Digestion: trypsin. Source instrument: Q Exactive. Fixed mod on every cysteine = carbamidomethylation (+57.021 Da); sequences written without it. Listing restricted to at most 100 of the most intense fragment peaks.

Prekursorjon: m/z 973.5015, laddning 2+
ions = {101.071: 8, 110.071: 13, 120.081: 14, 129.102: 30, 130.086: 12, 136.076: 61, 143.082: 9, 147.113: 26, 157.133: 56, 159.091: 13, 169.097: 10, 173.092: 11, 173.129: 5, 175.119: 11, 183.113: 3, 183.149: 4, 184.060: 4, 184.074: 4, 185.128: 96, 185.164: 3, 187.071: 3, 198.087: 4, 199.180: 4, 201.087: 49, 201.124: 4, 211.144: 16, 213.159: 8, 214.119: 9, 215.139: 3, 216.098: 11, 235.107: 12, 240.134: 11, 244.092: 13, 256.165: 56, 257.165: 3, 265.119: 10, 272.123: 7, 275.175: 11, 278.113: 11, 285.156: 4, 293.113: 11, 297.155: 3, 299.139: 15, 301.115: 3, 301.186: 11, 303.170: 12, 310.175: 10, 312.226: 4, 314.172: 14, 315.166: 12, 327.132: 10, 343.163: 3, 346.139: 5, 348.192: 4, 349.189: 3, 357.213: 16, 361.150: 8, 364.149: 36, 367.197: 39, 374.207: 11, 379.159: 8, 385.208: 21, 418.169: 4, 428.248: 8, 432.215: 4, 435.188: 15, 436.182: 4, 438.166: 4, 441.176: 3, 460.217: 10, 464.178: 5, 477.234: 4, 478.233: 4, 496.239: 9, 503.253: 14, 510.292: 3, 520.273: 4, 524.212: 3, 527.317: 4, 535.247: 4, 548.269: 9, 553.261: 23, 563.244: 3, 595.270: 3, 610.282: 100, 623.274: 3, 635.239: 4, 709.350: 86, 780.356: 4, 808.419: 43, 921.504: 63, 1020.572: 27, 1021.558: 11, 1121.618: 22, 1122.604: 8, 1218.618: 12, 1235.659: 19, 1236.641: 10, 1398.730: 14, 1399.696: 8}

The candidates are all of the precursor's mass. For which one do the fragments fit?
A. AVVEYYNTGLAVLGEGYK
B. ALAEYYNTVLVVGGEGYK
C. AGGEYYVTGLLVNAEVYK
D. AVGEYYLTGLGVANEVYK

B - ALAEYYNTVLVVGGEGYK.

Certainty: confident
Explained peaks: 147.113 y1 +K | 310.175 y2 +Y | 367.197 y3 +G | 496.239 y4 +E | 553.261 y5 +G | 610.282 y6 +G | 709.350 y7 +V | 808.419 y8 +V | 921.504 y9 +L | 1020.572 y10 +V | 1121.618 y11 +T | 1235.659 y12 +N | 1398.730 y13 +Y | 185.128 b2 +AL | 256.165 b3 +A | 385.208 b4 +E | 548.269 b5 +Y | 129.102 y1-H2O | 130.086 y1-NH3 | 349.189 y3-H2O | 478.233 y4-H2O | 535.247 y5-H2O | 157.133 a2 | 357.213 a4 | 520.273 a5 | 173.092 int. AE-CO | 173.129 int. TV-CO | 183.113 int. TV-H2O | 185.164 int. VL-CO | 187.071 int. GE | 198.087 int. NT-H2O | 201.087 int. AE | 201.124 int. TV | 213.159 int. VL | 214.119 int. VGG | 216.098 int. NT | 244.092 int. GGE | 265.119 int. EY-CO | 278.113 int. YN | 293.113 int. EY | 297.155 int. NTV-H2O | 299.139 int. YY-CO | 301.115 int. GGEG | 312.226 int. VLV | 314.172 int. LAE | 315.166 int. NTV | 327.132 int. YY | 343.163 int. VGGE | 346.139 int. AEY-H2O | 361.150 int. YNT-H2O | 364.149 int. AEY | 379.159 int. YNT | 428.248 int. NTVL | 441.176 int. YYN | 477.234 int. LAEY | 136.076 Imm-Y